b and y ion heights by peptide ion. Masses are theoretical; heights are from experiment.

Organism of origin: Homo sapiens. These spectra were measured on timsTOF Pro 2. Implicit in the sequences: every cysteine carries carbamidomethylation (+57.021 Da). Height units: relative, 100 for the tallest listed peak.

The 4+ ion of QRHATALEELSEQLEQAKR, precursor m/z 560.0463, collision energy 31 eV
1) 297.659/24 <b5^2>
2) 333.178/52 <b6^2>
3) 372.722/48 <y6^2>
4) 374.251/39 <y3>
5) 422.226/40 <b3>
6) 436.751/42 <y7^2>
7) 454.241/42 <b8^2>
8) 501.272/40 <y8^2>
9) 502.310/76 <y4>
10) 518.762/53 <b9^2>
11) 544.788/26 <y9^2>
12) 594.311/55 <b5>
13) 601.330/13 <y10^2>
14) 631.352/100 <y5>
15) 665.348/94 <b6>
16) 730.373/38 <y12^2>
17) 744.436/52 <y6>
18) 747.371/16 <b13^2>
19) 778.432/11 <b7>
20) 872.495/38 <y7>
21) 908.476/13 <y16^2>
22) 1036.517/31 <b9>
23) 1088.569/47 <y9>
24) 1365.676/13 <b12>

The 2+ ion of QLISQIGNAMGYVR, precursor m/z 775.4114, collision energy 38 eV
1) 242.150/22 <b2>
2) 355.234/47 <b3>
3) 437.251/34 <y3>
4) 442.266/28 <b4>
5) 494.272/100 <y4>
6) 570.325/38 <b5>
7) 625.313/39 <y5>
8) 683.409/15 <b6>
9) 696.350/6 <y6>
10) 740.430/14 <b7>
11) 810.393/15 <y7>
12) 867.414/84 <y8>
13) 980.498/23 <y9>
14) 1108.557/28 <y10>
15) 1195.589/23 <y11>
16) 1308.673/35 <y12>

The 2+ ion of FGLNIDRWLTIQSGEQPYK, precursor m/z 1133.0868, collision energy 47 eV
1) 535.287/98 <y4>
2) 660.335/39 <b6>
3) 664.330/100 <y5>
4) 1049.526/46 <y9>
5) 1115.600/74 <b9>
6) 1216.647/38 <b10>
7) 1329.731/72 <b11>

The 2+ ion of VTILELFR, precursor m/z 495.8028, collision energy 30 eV
1) 201.123/11 <b2>
2) 322.187/5 <y2>
3) 435.271/17 <y3>
4) 564.314/45 <y4>
5) 677.398/100 <y5>
6) 790.482/20 <y6>
7) 891.530/11 <y7>

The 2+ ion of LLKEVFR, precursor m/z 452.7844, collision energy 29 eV
1) 322.187/31 <y2>
2) 421.256/23 <y3>
3) 484.313/16 <b4>
4) 550.298/67 <y4>
5) 583.381/17 <b5>
6) 678.393/100 <y5>
7) 791.477/25 <y6>

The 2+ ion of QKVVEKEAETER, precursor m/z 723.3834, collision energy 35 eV
1) 257.161/19 <b2>
2) 356.229/94 <b3>
3) 405.209/63 <y3>
4) 455.298/52 <b4>
5) 534.252/71 <y4>
6) 584.340/42 <b5>
7) 605.289/100 <y5>
8) 712.435/18 <b6>
9) 734.332/42 <y6>
10) 841.478/16 <b7>
11) 862.427/37 <y7>
12) 991.469/81 <y8>
13) 1090.537/35 <y9>
14) 1142.605/16 <b10>
15) 1189.606/16 <y10>